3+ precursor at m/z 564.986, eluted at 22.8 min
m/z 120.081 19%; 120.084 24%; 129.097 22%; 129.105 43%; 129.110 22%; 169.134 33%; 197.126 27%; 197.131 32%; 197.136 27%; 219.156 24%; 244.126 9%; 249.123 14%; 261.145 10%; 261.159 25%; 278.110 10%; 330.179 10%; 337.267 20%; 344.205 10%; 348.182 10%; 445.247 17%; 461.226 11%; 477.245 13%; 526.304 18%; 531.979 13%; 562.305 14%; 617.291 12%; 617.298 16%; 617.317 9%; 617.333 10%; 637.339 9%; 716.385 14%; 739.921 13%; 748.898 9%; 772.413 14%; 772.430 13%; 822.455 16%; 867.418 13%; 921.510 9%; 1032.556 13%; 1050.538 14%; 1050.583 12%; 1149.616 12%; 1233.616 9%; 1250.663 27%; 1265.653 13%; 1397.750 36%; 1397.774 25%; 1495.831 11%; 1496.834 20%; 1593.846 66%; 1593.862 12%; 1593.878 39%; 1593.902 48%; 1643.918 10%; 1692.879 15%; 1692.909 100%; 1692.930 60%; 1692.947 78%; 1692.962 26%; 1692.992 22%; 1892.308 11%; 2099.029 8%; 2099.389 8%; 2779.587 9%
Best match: VPVFTVEVKNYGVKN (confidence 99%)
Modified residues: none; Molecular formula: C79H125N19O22; Share of listed intensity explained: 31%; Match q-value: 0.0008; From protein: Interferon gamma receptor 1 (IFNGR1, P15260); Position in protein: 56-70; Species: Homo sapiens; Residues whose order the peaks leave open: K9-V13, K14-N15
Peak identities: 120.08 -> imm. F; 169.13 -> a2; 197.13 -> b2; 244.13 -> y2-NH3; 261.16 -> y2; 445.25 -> internal PVFT; 526.30 -> b5-H2O; 617.33 -> y11-NH3 2+; 739.92 -> y13-H2O 2+; 748.90 -> y13 2+; 772.43 -> b7; 822.46 -> y7; 921.51 -> y8; 1032.56 -> y9-H2O; 1050.54 -> y9; 1149.62 -> y10; 1233.62 -> y11-NH3; 1250.66 -> y11; 1397.75 -> y12; 1496.83 -> y13; 1593.86 -> y14; 1692.93 -> precursor

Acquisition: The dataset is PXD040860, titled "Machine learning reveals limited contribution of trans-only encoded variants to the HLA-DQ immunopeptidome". The sample was sourced from Homo sapiens. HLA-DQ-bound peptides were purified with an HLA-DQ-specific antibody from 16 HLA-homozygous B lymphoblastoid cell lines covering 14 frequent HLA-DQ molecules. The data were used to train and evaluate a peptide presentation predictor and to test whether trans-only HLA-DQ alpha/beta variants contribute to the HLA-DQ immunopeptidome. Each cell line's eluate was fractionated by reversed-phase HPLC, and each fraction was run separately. Recorded for this sample: run type: fraction series; strain: IHW09100; material: HLA-homozygous B lymphoblastoid cells; medium: RPMI with 15% fetal bovine serum and sodium pyruvate; extract: HLA-DQ-bound peptides (SPVL3 antibody affinity eluate); fraction: RP-HPLC fraction 21. Protease treatment was omitted before the peptides were measured. Instrument for these spectra: TripleTOF 5600.